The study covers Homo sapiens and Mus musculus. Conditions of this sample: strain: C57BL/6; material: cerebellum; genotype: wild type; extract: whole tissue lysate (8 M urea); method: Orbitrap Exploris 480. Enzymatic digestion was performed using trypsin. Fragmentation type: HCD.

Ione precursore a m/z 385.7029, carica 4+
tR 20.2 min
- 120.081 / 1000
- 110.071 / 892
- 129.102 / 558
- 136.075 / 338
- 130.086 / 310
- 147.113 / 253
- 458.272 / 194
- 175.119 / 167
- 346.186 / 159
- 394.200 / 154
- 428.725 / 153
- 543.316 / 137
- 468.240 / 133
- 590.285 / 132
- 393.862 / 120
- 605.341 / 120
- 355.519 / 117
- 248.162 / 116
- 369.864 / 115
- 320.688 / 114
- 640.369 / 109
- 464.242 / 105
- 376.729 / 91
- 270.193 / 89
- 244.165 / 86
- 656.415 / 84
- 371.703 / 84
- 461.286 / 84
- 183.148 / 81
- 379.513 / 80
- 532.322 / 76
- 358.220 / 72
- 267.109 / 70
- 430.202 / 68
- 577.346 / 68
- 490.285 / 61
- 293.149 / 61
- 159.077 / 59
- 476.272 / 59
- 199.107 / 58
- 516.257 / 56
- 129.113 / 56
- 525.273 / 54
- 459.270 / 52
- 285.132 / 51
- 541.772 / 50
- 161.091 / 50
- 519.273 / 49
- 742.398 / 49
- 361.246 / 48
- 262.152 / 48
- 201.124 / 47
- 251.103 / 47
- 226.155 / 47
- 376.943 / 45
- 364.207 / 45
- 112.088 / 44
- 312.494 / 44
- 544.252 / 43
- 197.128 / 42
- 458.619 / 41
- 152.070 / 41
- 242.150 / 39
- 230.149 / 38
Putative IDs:
* RLTSFHNAHDLTK - 90%
Theoretical neutral mass: 1538.7954 Da | Bond coverage: 11 of 12
Fragment matches: 110.071 [H immonium]; 112.088 [R-NH3 immonium]; 120.081 [F immonium]; 129.102 [y1-H2O+]; 129.113 [a1+]; 130.086 [y1-NH3+]; 147.113 [y1+]; 230.149 [y2-H2O+]; 248.162 [y2+]; 270.193 [b2+]; 293.149 [y10++++]; 312.494 [y8+++]; 355.519 [b9+++]; 361.246 [y3+]; 371.703 [b6++]; 393.862 [b10+++]; 394.200 [b10+++ iso1]; 428.725 [b7++]; 458.272 [b4+]; 464.242 [b8++]; 468.240 [y8++]; 476.272 [y4+]; 541.772 [y9++]; 577.346 [a5+]; 590.285 [b10++]; 605.341 [b5+]; 742.398 [b6+]